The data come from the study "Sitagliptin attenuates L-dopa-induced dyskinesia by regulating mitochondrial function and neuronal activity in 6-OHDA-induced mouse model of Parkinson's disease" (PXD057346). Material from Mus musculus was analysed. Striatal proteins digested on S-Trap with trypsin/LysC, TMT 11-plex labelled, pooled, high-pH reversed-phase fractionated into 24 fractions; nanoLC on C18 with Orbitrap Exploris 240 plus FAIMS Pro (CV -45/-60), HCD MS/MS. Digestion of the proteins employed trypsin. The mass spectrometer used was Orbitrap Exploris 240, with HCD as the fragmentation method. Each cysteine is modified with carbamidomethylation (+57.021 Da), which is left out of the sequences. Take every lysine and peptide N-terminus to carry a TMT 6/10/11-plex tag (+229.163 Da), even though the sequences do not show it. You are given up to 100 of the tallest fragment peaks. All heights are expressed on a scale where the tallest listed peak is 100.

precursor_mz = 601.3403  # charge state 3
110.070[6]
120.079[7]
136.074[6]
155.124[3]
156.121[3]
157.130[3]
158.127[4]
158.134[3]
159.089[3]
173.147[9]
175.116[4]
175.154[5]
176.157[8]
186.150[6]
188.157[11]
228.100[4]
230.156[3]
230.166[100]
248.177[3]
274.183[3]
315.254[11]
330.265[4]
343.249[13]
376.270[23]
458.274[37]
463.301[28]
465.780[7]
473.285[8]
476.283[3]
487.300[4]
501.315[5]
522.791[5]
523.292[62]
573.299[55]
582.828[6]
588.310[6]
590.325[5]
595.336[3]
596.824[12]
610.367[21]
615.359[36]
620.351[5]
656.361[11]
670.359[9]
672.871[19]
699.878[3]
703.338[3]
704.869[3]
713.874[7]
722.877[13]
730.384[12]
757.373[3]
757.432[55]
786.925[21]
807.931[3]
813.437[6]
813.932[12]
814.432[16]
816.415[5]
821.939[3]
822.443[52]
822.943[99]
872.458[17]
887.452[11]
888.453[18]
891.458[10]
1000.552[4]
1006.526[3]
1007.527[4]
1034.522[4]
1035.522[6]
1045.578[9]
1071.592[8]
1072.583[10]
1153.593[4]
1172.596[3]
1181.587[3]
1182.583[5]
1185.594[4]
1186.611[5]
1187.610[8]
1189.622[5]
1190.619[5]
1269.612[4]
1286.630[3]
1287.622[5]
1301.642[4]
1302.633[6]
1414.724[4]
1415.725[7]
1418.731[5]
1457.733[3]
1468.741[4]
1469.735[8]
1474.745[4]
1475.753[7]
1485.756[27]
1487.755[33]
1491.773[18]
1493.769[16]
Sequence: LDDKDFFSK
Est. probability: 0.99
PTMs: only the fixed ones
Chemical formula: C75[13C]12H135N14[15N]3O23
Calculated mass: 1801.0230 Da
Error: -13.3 ppm
Share of listed intensity explained: 46%
Bond coverage: 8 of 8
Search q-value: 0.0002
Species: Mus musculus
Peak identities:
immonium F: 120.079
intact tag: 230.166
a1: 315.254
b1: 343.249
y1: 376.270
b2: 458.274
y2: 463.301
b4(2+): 465.780
b5(2+): 523.292
b3: 573.299
b6-NH3(2+): 588.310
precursor-H2O(3+): 595.336
b6(2+): 596.824
y3: 610.367
y6(2+): 615.359
internal KDF: 620.351
b7(2+): 670.359
y7(2+): 672.871
internal DDKD: 703.338
b8-H2O(2+): 704.869
b8(2+): 713.874
y8(2+): 730.384
y4: 757.432
y5: 872.458
b5: 1045.578